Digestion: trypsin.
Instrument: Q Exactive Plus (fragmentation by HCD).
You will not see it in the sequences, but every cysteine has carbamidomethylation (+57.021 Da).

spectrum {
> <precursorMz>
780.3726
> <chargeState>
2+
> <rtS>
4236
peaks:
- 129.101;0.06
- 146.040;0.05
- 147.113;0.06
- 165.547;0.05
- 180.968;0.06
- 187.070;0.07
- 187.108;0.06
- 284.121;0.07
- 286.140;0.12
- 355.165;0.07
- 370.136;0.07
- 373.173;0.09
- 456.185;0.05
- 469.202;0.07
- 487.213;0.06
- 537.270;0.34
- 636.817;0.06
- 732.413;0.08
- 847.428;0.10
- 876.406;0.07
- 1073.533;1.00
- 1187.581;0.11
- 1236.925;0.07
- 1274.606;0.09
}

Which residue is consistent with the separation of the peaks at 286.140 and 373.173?
Measured gap 87.033 versus residue mass 87.032: a match to serine (S).

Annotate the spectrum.
1073.53 is y9; 537.27 is y9++; 286.14 is b3; 1187.58 is y10; 847.43 is y7; 1274.61 is y11; 373.17 is b4; 732.41 is y6; 469.20 is b5-H2O; 355.17 is b4-H2O; 187.07 is b2; 487.21 is b5; 187.11 is int(VS); 147.11 is y1; 129.10 is y1-H2O

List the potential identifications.
1) ADVSNPEDVQNMIK (99%)

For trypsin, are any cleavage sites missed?
Count: 0.

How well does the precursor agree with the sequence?
The theoretical m/z is 780.3721, which gives an error of +0.6 ppm.